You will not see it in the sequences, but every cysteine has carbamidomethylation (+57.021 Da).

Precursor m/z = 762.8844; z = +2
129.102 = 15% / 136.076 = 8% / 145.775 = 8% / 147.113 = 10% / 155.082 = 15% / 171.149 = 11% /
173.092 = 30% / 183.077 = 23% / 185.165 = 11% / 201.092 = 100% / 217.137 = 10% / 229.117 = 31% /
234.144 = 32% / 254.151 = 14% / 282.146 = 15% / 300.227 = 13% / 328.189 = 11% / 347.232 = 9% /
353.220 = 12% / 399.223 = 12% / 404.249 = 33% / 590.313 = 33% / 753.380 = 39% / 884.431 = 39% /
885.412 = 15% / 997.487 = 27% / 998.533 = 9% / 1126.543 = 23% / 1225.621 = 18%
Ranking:
* EAVVEIMYGEGISK (prob. 99%)
Modified residues: none
Molecular formula: C67H109N15O23S
Calculated monoisotopic mass: 1523.7541 Da
Matched intensity: 65%
Backbone bonds with an ion: 10 of 13
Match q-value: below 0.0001
Measured neutral mass: 1523.754 Da
Stretches of unproven order: E1-V3, G9-E10
Fragment annotation:
129.102: y1-H2O+
136.076: imm. Y
147.113: y1+
173.092: a2+
183.077: b2-H2O+
229.117: int. VE
234.144: y2+
282.146: b3-H2O+
328.189: int. VVE
347.232: y3+
399.223: b4+
404.249: y4+
590.313: y6+
753.380: y7+
884.431: y8+
997.487: y9+
1126.543: y10+
1225.621: y11+

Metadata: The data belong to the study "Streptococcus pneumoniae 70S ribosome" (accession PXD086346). Taxon: Streptococcus pneumoniae TIGR4. Digestion: trypsin. Instrument | Q Exactive HF.